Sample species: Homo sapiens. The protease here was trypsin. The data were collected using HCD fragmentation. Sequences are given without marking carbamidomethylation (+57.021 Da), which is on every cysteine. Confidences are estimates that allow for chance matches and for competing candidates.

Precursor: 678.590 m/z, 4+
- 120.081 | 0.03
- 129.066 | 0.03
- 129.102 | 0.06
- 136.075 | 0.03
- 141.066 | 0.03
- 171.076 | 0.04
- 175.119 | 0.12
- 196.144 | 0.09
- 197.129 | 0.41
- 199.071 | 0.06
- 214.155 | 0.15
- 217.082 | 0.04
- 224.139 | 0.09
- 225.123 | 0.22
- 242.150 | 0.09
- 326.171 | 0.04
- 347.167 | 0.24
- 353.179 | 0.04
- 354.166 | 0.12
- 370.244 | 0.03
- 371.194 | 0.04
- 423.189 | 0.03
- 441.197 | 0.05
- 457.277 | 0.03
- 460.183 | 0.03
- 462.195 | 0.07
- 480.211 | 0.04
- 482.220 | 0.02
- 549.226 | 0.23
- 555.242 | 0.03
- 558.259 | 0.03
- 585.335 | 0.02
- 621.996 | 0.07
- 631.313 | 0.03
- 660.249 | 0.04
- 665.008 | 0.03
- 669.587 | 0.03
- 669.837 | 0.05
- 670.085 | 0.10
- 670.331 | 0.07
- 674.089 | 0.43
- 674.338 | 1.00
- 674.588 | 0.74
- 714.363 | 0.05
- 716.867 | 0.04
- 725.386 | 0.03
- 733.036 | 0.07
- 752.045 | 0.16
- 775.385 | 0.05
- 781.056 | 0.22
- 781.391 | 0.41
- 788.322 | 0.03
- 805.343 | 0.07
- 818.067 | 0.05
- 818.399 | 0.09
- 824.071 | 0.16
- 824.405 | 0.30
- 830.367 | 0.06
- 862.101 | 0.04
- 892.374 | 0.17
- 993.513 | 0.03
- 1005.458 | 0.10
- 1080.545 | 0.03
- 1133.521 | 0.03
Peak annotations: {"175.119": "y1", "347.167": "y3", "462.195": "y4", "549.226": "y5", "805.343": "y7", "892.374": "y8", "1005.458": "y9", "1133.521": "y10", "631.313": "y11++", "621.996": "y16+++", "665.008": "y17+++", "733.036": "y19+++", "752.045": "y20+++", "781.056": "y21+++", "824.071": "y22+++", "242.150": "b2", "371.194": "b3", "788.322": "y7-NH3", "558.259": "y10-H2O++", "224.139": "b2-H2O", "225.123": "b2-NH3", "353.179": "b3-H2O", "354.166": "b3-NH3", "441.197": "b4-NH3", "555.242": "b6-NH3", "830.367": "b8-H2O", "716.867": "b13-H2O++", "214.155": "a2", "674.089": "precursor-H2O++++", "674.338": "precursor-NH3++++", "199.071": "internal-ES-H2O", "217.082": "internal-ES", "370.244": "internal-KQL", "457.277": "internal-KQLS", "120.081": "imm(F)", "136.075": "imm(Y)", "674.588": "precursor-NH3++++ M+1", "781.391": "y21+++ M+1", "824.405": "y22+++ M+1"}
Leading candidate: QLESGGFEARLYVKQLSQQSDGDR (almost certain, 99%)
Calculated monoisotopic mass: 2710.3311 Da; Matched intensity: 80%; Cleavages seen: 15 of 23; Source protein: Exocyst complex component 8 (EXOC8, Q8IYI6); Location: 16-39; Order taken from the database: Q1-L2, G6-F7, A9-V13, G22-D23